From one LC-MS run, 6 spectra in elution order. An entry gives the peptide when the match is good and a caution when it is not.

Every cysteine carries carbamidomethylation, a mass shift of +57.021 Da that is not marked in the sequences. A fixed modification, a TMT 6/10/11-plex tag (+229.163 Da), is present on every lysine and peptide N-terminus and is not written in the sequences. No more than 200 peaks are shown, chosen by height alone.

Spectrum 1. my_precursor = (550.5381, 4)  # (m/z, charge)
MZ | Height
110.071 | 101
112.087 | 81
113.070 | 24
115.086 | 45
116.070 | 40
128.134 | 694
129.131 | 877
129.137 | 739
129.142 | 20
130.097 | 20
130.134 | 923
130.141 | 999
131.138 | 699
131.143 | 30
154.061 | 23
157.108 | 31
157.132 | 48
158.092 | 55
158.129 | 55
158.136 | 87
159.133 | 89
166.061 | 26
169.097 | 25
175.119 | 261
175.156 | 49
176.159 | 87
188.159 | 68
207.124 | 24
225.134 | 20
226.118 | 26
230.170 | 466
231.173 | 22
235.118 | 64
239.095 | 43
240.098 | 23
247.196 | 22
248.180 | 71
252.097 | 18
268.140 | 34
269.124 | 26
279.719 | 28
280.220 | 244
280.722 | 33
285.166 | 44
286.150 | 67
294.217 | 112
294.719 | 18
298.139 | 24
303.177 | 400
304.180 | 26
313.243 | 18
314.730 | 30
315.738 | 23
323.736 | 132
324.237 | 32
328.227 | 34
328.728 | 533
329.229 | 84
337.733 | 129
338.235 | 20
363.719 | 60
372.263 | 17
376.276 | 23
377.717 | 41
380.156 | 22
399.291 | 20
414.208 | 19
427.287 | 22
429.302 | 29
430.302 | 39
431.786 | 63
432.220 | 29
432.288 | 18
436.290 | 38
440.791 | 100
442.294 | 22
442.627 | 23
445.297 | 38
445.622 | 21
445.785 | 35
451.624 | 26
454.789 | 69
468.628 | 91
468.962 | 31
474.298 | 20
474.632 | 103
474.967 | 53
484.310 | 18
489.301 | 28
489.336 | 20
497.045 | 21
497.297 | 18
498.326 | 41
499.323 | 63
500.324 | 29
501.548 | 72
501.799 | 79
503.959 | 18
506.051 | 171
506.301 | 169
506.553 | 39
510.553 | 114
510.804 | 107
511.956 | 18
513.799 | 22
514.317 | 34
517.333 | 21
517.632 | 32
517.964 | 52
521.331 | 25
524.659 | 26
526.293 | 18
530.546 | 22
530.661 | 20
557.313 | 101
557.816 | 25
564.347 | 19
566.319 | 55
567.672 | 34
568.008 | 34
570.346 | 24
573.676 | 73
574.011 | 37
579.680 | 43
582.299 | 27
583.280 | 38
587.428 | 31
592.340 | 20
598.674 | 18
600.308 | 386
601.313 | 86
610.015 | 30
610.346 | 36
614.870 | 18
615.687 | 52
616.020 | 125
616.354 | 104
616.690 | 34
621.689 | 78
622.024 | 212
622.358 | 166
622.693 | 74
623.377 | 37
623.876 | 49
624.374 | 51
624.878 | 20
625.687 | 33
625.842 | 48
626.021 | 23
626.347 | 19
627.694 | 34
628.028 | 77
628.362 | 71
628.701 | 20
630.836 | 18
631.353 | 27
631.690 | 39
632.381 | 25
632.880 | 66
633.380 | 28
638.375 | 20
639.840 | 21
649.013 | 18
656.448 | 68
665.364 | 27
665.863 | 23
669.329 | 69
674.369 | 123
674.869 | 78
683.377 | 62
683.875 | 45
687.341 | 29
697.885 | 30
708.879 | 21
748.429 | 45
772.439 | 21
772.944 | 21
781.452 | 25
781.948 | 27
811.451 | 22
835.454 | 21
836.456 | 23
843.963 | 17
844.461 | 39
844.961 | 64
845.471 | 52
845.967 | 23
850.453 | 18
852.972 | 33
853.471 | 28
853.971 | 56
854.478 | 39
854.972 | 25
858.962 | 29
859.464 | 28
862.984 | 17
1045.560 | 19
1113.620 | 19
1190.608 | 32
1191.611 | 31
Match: KS(ph)PHSKS(ph)PAEQR (strong)
Calculated mass: 2198.1219 Da
Taxon: Homo sapiens
Interpreted peaks: 110.07 [imm H] | 112.09 [imm R-NH3] | 128.13 [reporter ion] | 129.13 [reporter ion] | 129.14 [reporter ion] | 129.14 [reporter ion] | 130.13 [reporter ion] | 130.14 [reporter ion] | 131.14 [reporter ion] | 131.14 [reporter ion] | 157.11 [y1-H2O] | 158.09 [y1-NH3] | 175.12 [y1] | 230.17 [intact tag] | 231.17 [intact tag isotope] | 285.17 [y2-H2O] | 286.15 [y2-NH3] | 294.22 [b1²⁺] | 294.72 [b1²⁺ isotope] | 298.14 [internal-PAE] | 303.18 [y2] | 304.18 [y2 isotope] | 328.73 [b2-H3PO4²⁺] | 329.23 [b2-H3PO4²⁺ isotope] | 377.72 [b2²⁺] | 414.21 [y3-H2O] | 432.22 [y3] | 445.79 [b4-H3PO4²⁺] | 489.30 [b5-H3PO4²⁺] | 513.80 [y7-H3PO4²⁺] | 557.31 [y8-H3PO4²⁺] | 557.82 [y8-H3PO4²⁺ isotope] | 582.30 [y5-H2O] | 583.28 [y5-NH3] | 587.43 [b1] | 600.31 [y5] | 601.31 [y5 isotope] | 625.84 [y9-H3PO4²⁺] | 626.35 [y9-H3PO4²⁺ isotope] | 656.45 [b2-H3PO4] | 669.33 [y6-H3PO4] | 674.37 [y10-H3PO4²⁺] | 674.87 [y10-H3PO4²⁺ isotope] | 1113.62 [y8-H3PO4]

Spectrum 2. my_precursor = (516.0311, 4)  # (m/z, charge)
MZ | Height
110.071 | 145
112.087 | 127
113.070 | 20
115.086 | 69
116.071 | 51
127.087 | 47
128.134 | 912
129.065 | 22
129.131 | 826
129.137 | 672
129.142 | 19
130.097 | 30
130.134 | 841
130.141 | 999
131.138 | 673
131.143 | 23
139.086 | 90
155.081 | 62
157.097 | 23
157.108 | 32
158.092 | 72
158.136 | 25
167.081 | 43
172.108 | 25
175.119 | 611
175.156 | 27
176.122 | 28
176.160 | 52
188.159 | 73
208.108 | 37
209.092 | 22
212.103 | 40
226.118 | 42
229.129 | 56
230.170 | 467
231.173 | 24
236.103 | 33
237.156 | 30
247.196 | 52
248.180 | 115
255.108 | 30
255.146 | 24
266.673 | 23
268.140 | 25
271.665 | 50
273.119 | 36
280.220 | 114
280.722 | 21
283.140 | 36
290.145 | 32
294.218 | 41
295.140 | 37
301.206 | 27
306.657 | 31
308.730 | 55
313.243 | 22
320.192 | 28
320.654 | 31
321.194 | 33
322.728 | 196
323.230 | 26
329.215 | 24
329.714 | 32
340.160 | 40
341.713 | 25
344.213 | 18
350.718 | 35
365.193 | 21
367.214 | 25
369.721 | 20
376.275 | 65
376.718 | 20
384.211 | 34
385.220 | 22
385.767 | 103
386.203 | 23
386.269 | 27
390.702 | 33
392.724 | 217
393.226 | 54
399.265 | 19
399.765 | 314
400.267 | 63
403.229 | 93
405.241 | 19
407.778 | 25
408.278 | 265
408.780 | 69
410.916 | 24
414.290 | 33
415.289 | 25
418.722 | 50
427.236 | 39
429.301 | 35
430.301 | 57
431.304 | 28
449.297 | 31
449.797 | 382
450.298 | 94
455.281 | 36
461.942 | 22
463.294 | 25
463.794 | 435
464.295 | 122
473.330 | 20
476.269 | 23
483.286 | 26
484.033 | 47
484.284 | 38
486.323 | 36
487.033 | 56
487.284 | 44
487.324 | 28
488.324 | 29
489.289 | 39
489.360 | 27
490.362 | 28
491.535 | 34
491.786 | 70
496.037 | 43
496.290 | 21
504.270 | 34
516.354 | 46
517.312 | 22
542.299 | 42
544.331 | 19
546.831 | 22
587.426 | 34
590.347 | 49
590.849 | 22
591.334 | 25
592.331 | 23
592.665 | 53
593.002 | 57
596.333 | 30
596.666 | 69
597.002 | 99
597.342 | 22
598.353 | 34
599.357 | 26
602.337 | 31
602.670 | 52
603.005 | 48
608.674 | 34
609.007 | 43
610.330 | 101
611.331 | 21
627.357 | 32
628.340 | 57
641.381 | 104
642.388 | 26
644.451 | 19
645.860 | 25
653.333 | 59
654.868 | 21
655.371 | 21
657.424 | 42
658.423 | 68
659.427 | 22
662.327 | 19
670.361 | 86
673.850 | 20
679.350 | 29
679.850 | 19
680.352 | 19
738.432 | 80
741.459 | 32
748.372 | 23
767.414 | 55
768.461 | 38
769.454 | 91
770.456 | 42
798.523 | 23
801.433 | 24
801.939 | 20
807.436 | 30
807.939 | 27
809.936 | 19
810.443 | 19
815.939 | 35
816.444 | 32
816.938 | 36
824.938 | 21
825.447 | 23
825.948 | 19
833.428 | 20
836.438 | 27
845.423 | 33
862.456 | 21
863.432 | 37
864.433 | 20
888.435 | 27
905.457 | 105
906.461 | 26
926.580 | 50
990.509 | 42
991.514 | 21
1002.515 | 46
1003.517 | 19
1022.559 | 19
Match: KGPGQPSS(ph)PQRLDR (strong)
Calculated mass: 2060.0934 Da
Taxon: Homo sapiens
Interpreted peaks: 112.09 [imm R-NH3] | 128.13 [reporter ion] | 129.13 [reporter ion] | 129.14 [reporter ion] | 129.14 [reporter ion] | 130.13 [reporter ion] | 130.14 [reporter ion] | 131.14 [reporter ion] | 131.14 [reporter ion] | 157.11 [y1-H2O] | 158.09 [y1-NH3] | 175.12 [y1] | 176.12 [y1 isotope] | 212.10 [internal-GPG] | 230.17 [intact tag] | 231.17 [intact tag isotope] | 273.12 [y2-NH3] | 283.14 [internal-PGQ] | 290.15 [y2] | 294.22 [b1²⁺] | 322.73 [b2²⁺] | 323.23 [b2²⁺ isotope] | 340.16 [internal-GPGQ] | 384.21 [y6-NH3²⁺] | 385.22 [y3-H2O] | 386.20 [y3-NH3] | 392.72 [y6²⁺] | 393.23 [y6²⁺ isotope] | 399.77 [b4²⁺] | 400.27 [b4²⁺ isotope] | 403.23 [y3] | 427.24 [y7-H3PO4²⁺] | 455.28 [b5-NH3²⁺] | 463.79 [b5²⁺] | 464.30 [b5²⁺ isotope] | 491.54 [prec-H3PO4⁴⁺] | 491.79 [prec-H3PO4⁴⁺ isotope] | 542.30 [y4-NH3] | 546.83 [b7-H2O²⁺] | 587.43 [b1] | 590.35 [b8-H3PO4²⁺] | 590.85 [b8-H3PO4²⁺ isotope] | 610.33 [internal-PQRLD] | 611.33 [internal-PQRLD isotope] | 644.45 [b2] | 670.36 [y5-NH3] | 679.35 [b9-NH3²⁺] | 679.85 [b9-NH3²⁺ isotope] | 680.35 [b9-NH3²⁺ 2nd isotope] | 767.41 [y6-NH3] | 798.52 [b4] | 926.58 [b5]

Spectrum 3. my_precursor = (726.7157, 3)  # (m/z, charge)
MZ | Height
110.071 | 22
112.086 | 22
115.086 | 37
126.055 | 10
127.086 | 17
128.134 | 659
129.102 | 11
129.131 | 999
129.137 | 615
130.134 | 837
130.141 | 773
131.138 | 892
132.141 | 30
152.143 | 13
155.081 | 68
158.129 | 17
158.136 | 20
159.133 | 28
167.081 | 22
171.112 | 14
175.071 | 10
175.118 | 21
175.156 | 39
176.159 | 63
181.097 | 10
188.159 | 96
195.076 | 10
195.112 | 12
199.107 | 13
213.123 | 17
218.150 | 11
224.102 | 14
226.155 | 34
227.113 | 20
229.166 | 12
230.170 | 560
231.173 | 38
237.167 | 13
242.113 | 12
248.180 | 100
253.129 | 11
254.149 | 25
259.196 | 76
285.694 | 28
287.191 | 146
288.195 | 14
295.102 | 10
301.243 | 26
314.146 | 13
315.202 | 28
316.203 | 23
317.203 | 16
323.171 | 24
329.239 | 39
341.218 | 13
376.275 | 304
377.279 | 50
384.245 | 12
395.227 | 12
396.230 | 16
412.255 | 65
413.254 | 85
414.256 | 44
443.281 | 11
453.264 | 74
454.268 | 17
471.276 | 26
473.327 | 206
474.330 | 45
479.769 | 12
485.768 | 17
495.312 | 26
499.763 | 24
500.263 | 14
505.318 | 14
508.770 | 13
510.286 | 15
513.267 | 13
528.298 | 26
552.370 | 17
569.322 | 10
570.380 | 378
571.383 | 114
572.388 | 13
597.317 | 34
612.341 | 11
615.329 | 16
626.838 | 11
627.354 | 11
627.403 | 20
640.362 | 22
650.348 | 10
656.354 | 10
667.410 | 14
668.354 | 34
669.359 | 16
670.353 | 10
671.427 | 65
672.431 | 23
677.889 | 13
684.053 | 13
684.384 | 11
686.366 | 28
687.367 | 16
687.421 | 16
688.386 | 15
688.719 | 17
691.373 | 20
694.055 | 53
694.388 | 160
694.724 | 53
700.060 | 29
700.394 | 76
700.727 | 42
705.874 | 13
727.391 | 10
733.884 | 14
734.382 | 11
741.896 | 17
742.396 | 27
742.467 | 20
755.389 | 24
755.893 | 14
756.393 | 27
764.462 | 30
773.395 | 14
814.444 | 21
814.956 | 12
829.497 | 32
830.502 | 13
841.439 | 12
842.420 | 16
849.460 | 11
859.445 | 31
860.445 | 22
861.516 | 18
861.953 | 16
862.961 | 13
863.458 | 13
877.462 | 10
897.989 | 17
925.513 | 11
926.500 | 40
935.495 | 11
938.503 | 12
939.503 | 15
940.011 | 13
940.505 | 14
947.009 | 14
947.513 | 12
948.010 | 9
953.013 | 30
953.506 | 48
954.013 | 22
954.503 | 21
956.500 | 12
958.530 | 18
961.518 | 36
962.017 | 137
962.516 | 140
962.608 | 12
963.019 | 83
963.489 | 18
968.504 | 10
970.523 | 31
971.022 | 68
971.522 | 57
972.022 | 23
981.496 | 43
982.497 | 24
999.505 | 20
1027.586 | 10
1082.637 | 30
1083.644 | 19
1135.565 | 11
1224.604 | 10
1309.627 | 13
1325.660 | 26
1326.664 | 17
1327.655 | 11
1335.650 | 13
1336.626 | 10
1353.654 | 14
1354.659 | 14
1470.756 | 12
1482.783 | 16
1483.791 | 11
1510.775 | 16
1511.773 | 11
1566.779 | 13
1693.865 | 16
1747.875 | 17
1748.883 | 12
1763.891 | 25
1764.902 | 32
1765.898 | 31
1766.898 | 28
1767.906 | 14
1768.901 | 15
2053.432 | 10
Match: GPSGSASS(ph)RPGVSATPPK (moderate); alternatively GPSGSAS(ph)SRPGVSATPPK (very weak)
Positional isomers that this scan does not fully resolve.
Taxon: Homo sapiens
Interpreted peaks for the first candidate: 112.09 [imm R-NH3] | 128.13 [reporter ion] | 129.13 [reporter ion] | 129.14 [reporter ion] | 130.13 [reporter ion] | 130.14 [reporter ion] | 131.14 [reporter ion] | 132.14 [reporter ion isotope] | 224.10 [internal-PSG-H2O] | 230.17 [intact tag] | 231.17 [intact tag isotope] | 237.17 [y2²⁺] | 242.11 [internal-PSG] | 254.15 [internal-PGV] | 259.20 [a1] | 285.69 [y3²⁺] | 287.19 [b1] | 288.20 [b1 isotope] | 376.28 [y1] | 377.28 [y1 isotope] | 384.25 [b2] | 443.28 [a3] | 453.26 [b3-H2O] | 454.27 [b3-H2O isotope] | 471.28 [b3] | 473.33 [y2] | 474.33 [y2 isotope] | 499.76 [b9-H3PO4²⁺] | 500.26 [b9-H3PO4²⁺ isotope] | 510.29 [b4-H2O] | 513.27 [internal-PGVSAT] | 528.30 [b4] | 552.37 [y3-H2O] | 570.38 [y3] | 571.38 [y3 isotope] | 572.39 [y3 2nd isotope] | 597.32 [b5-H2O] | 615.33 [b5] | 668.35 [b6-H2O] | 669.36 [b6-H2O isotope] | 671.43 [y4] | 672.43 [y4 isotope] | 686.37 [b6] | 687.37 [b6 isotope] | 694.06 [prec-H3PO4³⁺] | 742.47 [y5] | 755.39 [b7-H2O] | 773.40 [b7] | 829.50 [y6] | 830.50 [y6 isotope] | 842.42 [b8-H3PO4] | 1082.64 [y9] | 1083.64 [y9 isotope] | 1510.78 [b15-H3PO4] | 1511.77 [b15-H3PO4 isotope]

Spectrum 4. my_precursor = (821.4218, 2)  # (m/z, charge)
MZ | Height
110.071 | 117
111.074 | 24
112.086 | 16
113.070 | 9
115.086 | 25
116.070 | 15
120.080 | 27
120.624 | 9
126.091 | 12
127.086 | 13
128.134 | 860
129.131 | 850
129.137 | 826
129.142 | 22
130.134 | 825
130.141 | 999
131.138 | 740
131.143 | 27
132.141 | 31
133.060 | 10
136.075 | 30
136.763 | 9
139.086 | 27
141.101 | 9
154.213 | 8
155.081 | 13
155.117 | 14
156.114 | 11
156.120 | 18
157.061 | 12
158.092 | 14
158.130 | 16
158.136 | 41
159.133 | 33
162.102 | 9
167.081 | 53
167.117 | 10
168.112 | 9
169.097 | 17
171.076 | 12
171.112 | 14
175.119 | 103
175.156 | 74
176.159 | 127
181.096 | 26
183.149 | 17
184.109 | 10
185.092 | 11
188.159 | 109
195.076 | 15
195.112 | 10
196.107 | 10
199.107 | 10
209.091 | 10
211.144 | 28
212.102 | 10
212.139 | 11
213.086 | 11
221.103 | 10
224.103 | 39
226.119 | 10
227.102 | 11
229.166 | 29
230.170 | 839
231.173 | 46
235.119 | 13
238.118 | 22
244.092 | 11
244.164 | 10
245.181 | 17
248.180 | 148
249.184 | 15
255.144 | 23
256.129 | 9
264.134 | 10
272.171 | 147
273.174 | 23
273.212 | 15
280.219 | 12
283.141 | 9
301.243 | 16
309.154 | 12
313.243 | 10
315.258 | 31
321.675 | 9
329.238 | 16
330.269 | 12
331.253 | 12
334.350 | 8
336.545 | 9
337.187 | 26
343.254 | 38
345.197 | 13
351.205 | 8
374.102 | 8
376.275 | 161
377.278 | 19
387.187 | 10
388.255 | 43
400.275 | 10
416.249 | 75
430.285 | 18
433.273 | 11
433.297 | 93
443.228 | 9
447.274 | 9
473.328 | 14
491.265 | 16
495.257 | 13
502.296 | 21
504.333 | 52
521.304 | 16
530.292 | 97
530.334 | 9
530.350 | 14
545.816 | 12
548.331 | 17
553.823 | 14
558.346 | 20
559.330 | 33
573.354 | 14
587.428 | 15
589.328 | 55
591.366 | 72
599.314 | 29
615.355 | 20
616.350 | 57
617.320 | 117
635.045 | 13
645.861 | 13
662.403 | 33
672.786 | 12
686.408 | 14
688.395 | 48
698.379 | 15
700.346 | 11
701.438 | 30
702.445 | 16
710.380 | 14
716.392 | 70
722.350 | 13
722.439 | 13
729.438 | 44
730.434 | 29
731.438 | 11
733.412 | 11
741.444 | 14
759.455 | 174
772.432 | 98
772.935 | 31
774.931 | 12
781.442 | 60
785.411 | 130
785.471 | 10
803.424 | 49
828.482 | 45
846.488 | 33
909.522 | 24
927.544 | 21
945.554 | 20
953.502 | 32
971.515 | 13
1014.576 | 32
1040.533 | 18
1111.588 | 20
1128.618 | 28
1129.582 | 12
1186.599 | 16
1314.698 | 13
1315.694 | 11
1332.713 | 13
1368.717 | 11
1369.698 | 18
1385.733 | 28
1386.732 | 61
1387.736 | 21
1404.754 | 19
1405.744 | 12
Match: WNSVS(ph)PASAGK (very strong)
Calculated mass: 1640.8329 Da
Taxon: Homo sapiens
Interpreted peaks: 128.13 [reporter ion] | 129.13 [reporter ion] | 129.14 [reporter ion] | 129.14 [reporter ion] | 130.13 [reporter ion] | 130.14 [reporter ion] | 131.14 [reporter ion] | 131.14 [reporter ion] | 132.14 [reporter ion isotope] | 230.17 [intact tag] | 231.17 [intact tag isotope] | 238.12 [internal-PAS-H2O] | 256.13 [internal-PAS] | 376.28 [y1] | 377.28 [y1 isotope] | 388.26 [a1] | 416.25 [b1] | 433.30 [y2] | 502.30 [a2] | 504.33 [y3] | 530.29 [b2] | 573.35 [y4-H2O] | 589.33 [a3] | 591.37 [y4] | 599.31 [b3-H2O] | 617.32 [b3] | 662.40 [y5] | 688.40 [a4] | 698.38 [b4-H2O] | 716.39 [b4] | 741.44 [y6-H2O] | 759.46 [y6] | 772.43 [prec-H3PO4²⁺] | 772.94 [prec-H3PO4²⁺ isotope] | 785.41 [b5-H3PO4] | 828.48 [y7-H3PO4] | 927.54 [y8-H3PO4] | 953.50 [b7-H3PO4] | 1014.58 [y9-H3PO4] | 1040.53 [b8-H3PO4] | 1128.62 [y10-H3PO4]

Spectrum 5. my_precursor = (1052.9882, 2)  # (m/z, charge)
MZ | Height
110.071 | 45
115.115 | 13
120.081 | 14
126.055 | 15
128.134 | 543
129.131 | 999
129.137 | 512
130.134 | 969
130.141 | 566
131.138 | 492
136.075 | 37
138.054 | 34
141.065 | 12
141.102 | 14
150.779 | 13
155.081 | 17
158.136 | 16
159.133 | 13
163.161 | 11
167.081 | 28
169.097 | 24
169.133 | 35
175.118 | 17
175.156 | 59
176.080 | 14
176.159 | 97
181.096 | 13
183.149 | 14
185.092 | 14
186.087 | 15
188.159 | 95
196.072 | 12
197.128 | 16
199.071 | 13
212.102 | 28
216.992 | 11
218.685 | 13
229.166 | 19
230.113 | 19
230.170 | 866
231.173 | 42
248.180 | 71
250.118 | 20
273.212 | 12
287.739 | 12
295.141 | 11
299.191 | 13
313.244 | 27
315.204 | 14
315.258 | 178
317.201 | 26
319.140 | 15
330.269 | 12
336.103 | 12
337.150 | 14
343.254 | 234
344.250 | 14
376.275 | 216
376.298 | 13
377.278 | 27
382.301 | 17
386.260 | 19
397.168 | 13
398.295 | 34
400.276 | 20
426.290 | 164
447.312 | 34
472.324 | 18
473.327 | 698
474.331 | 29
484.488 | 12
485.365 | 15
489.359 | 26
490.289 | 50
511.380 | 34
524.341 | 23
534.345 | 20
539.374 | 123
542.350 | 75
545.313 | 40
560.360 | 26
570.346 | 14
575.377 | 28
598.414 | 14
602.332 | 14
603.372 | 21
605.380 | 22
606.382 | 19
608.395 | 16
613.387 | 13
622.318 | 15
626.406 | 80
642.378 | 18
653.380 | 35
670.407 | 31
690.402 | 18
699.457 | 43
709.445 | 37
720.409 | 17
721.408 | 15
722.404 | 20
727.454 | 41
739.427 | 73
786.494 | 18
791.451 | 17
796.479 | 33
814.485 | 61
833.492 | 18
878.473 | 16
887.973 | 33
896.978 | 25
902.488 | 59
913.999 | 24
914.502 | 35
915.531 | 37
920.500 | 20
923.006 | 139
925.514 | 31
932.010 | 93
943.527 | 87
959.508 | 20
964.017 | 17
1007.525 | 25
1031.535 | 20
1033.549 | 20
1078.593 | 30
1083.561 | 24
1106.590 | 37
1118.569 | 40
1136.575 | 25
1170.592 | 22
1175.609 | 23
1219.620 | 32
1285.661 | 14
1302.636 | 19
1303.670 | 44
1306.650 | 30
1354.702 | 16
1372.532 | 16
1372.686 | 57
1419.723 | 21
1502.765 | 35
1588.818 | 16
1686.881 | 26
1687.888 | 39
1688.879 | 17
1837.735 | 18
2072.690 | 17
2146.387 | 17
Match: LM(ox)LSTSEYS(ph)QS(ph)PK (strong); alternatively LM(ox)LSTSEY(ph)S(ph)QSPK (very weak)
Positional isomers that this scan does not fully resolve.
Calculated mass: 2103.9606 Da
Taxon: Homo sapiens
Interpreted peaks for the first candidate: 128.13 [reporter ion] | 129.13 [reporter ion] | 129.14 [reporter ion] | 130.13 [reporter ion] | 130.14 [reporter ion] | 131.14 [reporter ion] | 136.08 [imm Y] | 230.17 [intact tag] | 231.17 [intact tag isotope] | 315.26 [a1] | 343.25 [b1] | 376.28 [y1] | 377.28 [y1 isotope] | 426.29 [b2-CH4SO] | 473.33 [y2] | 474.33 [y2 isotope] | 490.29 [b2] | 539.37 [b3-CH4SO] | 542.35 [y3-H3PO4] | 575.38 [a3] | 603.37 [b3] | 622.32 [y3-H2O] | 626.41 [b4-CH4SO] | 670.41 [y4-H3PO4] | 690.40 [b4] | 727.45 [b5-CH4SO] | 791.45 [b5] | 814.49 [b6-CH4SO] | 943.53 [b7-CH4SO] | 1007.53 [b7] | 1106.59 [b8-CH4SO] | 1170.59 [b8]

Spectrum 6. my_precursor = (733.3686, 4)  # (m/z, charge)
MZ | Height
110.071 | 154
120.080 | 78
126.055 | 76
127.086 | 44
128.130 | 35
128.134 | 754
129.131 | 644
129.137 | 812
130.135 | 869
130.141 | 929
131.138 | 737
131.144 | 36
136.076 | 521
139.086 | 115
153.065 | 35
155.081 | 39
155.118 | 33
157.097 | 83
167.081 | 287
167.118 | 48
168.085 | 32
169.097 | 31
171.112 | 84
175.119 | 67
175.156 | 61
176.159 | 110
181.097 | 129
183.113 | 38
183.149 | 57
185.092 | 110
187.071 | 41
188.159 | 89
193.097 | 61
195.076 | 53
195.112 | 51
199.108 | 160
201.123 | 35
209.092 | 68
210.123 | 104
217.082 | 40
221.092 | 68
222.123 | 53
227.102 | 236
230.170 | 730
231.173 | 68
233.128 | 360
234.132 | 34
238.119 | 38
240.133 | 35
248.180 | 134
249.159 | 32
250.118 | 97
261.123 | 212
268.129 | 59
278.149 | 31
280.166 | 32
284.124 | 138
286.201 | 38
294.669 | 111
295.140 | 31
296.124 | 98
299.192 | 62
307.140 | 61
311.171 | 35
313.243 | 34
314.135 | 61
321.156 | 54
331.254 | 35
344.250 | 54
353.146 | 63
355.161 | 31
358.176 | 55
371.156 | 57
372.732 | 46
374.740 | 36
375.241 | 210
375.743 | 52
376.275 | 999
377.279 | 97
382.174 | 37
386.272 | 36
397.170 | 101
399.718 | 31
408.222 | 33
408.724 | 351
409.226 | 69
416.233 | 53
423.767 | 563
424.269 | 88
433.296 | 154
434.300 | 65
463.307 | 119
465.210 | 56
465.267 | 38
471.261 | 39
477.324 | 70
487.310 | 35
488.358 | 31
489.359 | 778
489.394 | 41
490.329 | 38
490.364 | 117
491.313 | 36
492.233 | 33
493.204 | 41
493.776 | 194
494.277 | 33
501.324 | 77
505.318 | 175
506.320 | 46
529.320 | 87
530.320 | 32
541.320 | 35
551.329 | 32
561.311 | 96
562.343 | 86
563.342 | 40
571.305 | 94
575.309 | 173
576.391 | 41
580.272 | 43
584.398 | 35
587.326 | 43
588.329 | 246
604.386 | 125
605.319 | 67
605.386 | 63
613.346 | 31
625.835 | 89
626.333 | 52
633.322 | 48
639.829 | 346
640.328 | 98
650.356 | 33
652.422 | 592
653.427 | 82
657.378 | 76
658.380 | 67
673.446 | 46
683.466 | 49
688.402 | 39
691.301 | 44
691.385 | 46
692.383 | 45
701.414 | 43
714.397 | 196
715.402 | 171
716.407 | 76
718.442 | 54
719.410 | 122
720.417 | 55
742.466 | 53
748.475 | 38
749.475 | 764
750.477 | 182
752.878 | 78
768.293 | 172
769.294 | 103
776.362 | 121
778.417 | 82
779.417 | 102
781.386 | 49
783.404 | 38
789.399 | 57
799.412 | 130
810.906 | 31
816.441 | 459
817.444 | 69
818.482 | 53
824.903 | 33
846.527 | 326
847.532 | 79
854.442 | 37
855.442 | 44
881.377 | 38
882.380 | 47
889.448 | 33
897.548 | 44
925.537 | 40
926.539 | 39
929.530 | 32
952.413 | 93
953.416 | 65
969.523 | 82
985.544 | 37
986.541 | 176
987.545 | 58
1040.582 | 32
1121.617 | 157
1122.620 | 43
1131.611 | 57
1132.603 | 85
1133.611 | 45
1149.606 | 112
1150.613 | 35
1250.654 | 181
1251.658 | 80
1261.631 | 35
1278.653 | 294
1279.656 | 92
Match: RSDLDLGYEPEGSAS(ph)PTPPYLK (weak); alternatively RSDLDLGYEPEGSASPT(ph)PPYLK (weak); alternatively RSDLDLGYEPEGS(ph)ASPTPPYLK (very weak)
Positional isomers that this scan does not fully resolve.
Taxon: Homo sapiens
Interpreted peaks for the first candidate: 128.13 [reporter ion] | 128.13 [reporter ion] | 129.13 [reporter ion] | 129.14 [reporter ion] | 130.14 [reporter ion] | 130.14 [reporter ion] | 131.14 [reporter ion] | 131.14 [reporter ion] | 136.08 [imm Y] | 167.12 [internal-PP-CO] | 171.11 [internal-LG] | 181.10 [internal-PT-H2O] | 187.07 [internal-EG] | 193.10 [internal-GY-CO] | 195.11 [internal-PP] | 199.11 [internal-PT] | 209.09 [internal-EP-H2O] | 221.09 [internal-GY] | 227.10 [internal-EP] | 230.17 [intact tag] | 231.17 [intact tag isotope] | 233.13 [internal-PY-CO] | 234.13 [internal-PY-CO isotope] | 261.12 [internal-PY] | 284.12 [internal-PEG] | 294.67 [b3²⁺] | 358.18 [internal-PPY] | 371.16 [internal-PEGS] | 375.24 [y4²⁺] | 375.74 [y4²⁺ isotope] | 376.28 [y1] | 377.28 [y1 isotope] | 386.27 [b1] | 399.72 [b5-H2O²⁺] | 408.72 [b5²⁺] | 409.23 [b5²⁺ isotope] | 423.77 [y5²⁺] | 424.27 [y5²⁺ isotope] | 465.27 [b6²⁺] | 471.26 [internal-PPYL] | 489.36 [y2] | 490.36 [y2 isotope] | 493.78 [b7²⁺] | 494.28 [b7²⁺ isotope] | 571.31 [b3-NH3] | 575.31 [b8²⁺] | 588.33 [b3] | 633.32 [y9-NH3²⁺] | 639.83 [b9²⁺] | 640.33 [b9²⁺ isotope] | 652.42 [y3] | 653.43 [y3 isotope] | 701.41 [b4] | 749.48 [y4] | 750.48 [y4 isotope] | 752.88 [b11²⁺] | 781.39 [b12²⁺] | 799.41 [b5-NH3] | 816.44 [b5] | 817.44 [b5 isotope] | 824.90 [b13²⁺] | 846.53 [y5] | 847.53 [y5 isotope] | 929.53 [b6] | 969.52 [b7-NH3] | 986.54 [b7] | 987.55 [b7 isotope] | 1121.62 [a8] | 1122.62 [a8 isotope] | 1149.61 [b8] | 1150.61 [b8 isotope] | 1250.65 [a9] | 1251.66 [a9 isotope] | 1261.63 [b9-NH3] | 1278.65 [b9] | 1279.66 [b9 isotope]

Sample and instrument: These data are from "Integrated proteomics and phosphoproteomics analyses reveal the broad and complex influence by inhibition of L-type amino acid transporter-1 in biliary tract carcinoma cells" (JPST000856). Sample source (organism): Homo sapiens. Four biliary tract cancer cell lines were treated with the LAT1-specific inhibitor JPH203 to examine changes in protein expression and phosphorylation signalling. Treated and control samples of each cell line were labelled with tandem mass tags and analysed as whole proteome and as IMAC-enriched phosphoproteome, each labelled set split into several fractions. Protease used: trypsin. Instrument of acquisition: Q Exactive.